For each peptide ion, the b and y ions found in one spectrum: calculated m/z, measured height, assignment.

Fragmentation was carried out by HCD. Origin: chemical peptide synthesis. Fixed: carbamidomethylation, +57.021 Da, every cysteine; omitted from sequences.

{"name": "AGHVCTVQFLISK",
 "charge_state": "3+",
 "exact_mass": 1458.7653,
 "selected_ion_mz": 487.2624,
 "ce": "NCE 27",
 "mz": [129.066, 147.113, 230.660, 234.145, 263.116, 266.125, 304.194, 313.639, 347.229, 363.174, 365.193, 368.224, 417.758, 427.203, 460.313, 500.737, 525.224, 548.297, 557.279, 607.381, 626.271, 694.871, 725.340, 735.440, 834.508, 853.398, 935.556, 1000.467, 1113.551],
 "intensity": [1, 6, 1, 35, 2, 8, 4, 22, 32, 9, 13, 5, 1, 7, 27, 4, 15, 1, 1, 71, 73, 1, 24, 100, 5, 10, 1, 4, 1],
 "ann": ["b2", "y1", "y4++", "y2", "b5++", "b3", "y5++", "b6++", "y3", "b7++", "b4", "y6++", "y7++", "b8++", "y4", "b9++", "b5", "y9++", "b10++", "y5", "b6", "y12++", "b7", "y6", "y7", "b8", "y8", "b9", "b10"]}

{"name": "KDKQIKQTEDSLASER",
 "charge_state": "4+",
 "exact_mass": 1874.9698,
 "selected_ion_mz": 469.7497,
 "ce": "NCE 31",
 "mz": [175.119, 196.100, 231.619, 244.129, 250.645, 288.161, 304.162, 307.187, 324.194, 331.677, 367.208, 371.235, 372.224, 391.194, 405.551, 421.877, 434.561, 462.231, 485.788, 500.283, 550.309, 575.315, 607.822, 613.367, 632.312, 651.338, 662.347, 707.880, 741.462, 743.399, 777.374, 970.568, 1099.611],
 "intensity": [19, 2, 7, 5, 1, 3, 8, 1, 1, 1, 1, 1, 3, 59, 4, 1, 5, 100, 2, 2, 4, 8, 6, 4, 1, 21, 2, 4, 1, 1, 1, 1, 1],
 "ann": ["y1", "y3++", "y4++", "b2", "b4++", "y5++", "y2", "b5++", "b8+++", "y6++", "b9+++", "b6++", "b3", "y3", "b10+++", "y11+++", "b11+++", "y4", "b8++", "b4", "b9++", "y5", "b10++", "b5", "y11++", "b11++", "y6", "b12++", "b6", "b13++", "y7", "b8", "b9"]}

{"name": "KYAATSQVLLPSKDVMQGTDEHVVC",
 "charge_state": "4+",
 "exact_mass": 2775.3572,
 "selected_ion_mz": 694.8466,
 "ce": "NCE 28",
 "mz": [179.048, 278.117, 292.166, 363.203, 375.693, 425.227, 434.240, 481.769, 514.244, 522.724, 535.287, 567.924, 622.320, 630.353, 643.287, 676.336, 750.378, 751.914, 758.314, 759.340, 800.734, 801.448, 802.856, 833.756, 849.446, 851.382, 859.361, 866.779, 866.969, 907.924, 916.383, 962.531, 964.466, 1044.442, 1075.615, 1175.482, 1389.577],
 "intensity": [100, 12, 2, 2, 6, 14, 4, 10, 3, 2, 5, 12, 3, 2, 5, 8, 37, 8, 3, 5, 8, 12, 3, 5, 61, 93, 4, 4, 4, 19, 18, 37, 10, 5, 9, 6, 3],
 "ann": ["y1", "y2", "b2", "b3", "b7++", "b8++", "b4", "b9++", "y4", "y9++", "b5", "y15+++", "b6", "b12++", "y5", "y18+++", "b7", "b14++", "y6", "y13++", "b22+++", "b15++", "y14++", "b23+++", "b8", "y15++", "y7", "b24+++", "b16++", "y16++", "y8", "b9", "y17++", "y9", "b10", "y10", "y12"]}

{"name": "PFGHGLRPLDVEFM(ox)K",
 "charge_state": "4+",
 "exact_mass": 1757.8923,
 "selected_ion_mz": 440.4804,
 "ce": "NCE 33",
 "mz": [147.113, 220.108, 221.112, 245.128, 248.619, 255.810, 288.161, 294.148, 302.150, 325.856, 364.198, 383.211, 384.202, 397.221, 431.738, 439.209, 440.235, 440.904, 441.217, 486.590, 489.258, 496.230, 505.598, 545.793, 554.620, 570.259, 575.800, 595.327, 632.342, 659.849, 660.853, 669.328, 733.383, 757.893, 765.415, 1090.579, 1318.690],
 "intensity": [14, 14, 1, 6, 2, 1, 1, 12, 4, 2, 40, 5, 1, 3, 3, 4, 15, 2, 30, 13, 4, 2, 7, 100, 17, 15, 1, 23, 2, 22, 16, 4, 2, 1, 1, 1, 1],
 "ann": ["y1", "b4++", "y3++", "b2", "b5++", "b7+++", "b8+++", "y2", "b3", "b9+++", "b10+++", "b7++", "y9+++", "b11+++", "b8++", "b4", "b12+++", "y11+++", "y3", "y12+++", "b13+++", "b5", "y13+++", "b10++", "y14+++", "y4", "y9++", "b11++", "y10++", "b12++", "y11++", "y5", "b13++", "y13++", "b7", "b10", "b12"]}

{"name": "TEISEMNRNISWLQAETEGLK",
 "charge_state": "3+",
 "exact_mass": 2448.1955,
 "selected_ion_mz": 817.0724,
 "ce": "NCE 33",
 "mz": [147.113, 231.098, 547.309, 676.351, 731.343, 747.388, 875.447, 988.531, 1053.518, 1075.484, 1110.060, 1174.581, 1275.600],
 "intensity": [63, 100, 24, 27, 24, 47, 49, 37, 61, 26, 26, 23, 24],
 "ann": ["y1", "b2", "y5", "y6", "b12++", "y7", "y8", "y9", "y18++", "b9", "y19++", "y20++", "b11"]}

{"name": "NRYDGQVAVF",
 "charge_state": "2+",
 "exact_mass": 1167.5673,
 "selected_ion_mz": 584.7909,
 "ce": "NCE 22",
 "mz": [166.086, 265.155, 271.151, 336.192, 367.664, 417.199, 434.215, 435.260, 452.717, 502.251, 549.242, 606.263, 734.322, 833.390, 904.427, 1003.496],
 "intensity": [17, 27, 1, 3, 4, 46, 1, 2, 100, 25, 2, 1, 18, 26, 92, 19],
 "ann": ["y1", "y2", "b2", "y3", "b6++", "b7++", "b3", "y4", "b8++", "b9++", "b4", "b5", "b6", "b7", "b8", "b9"]}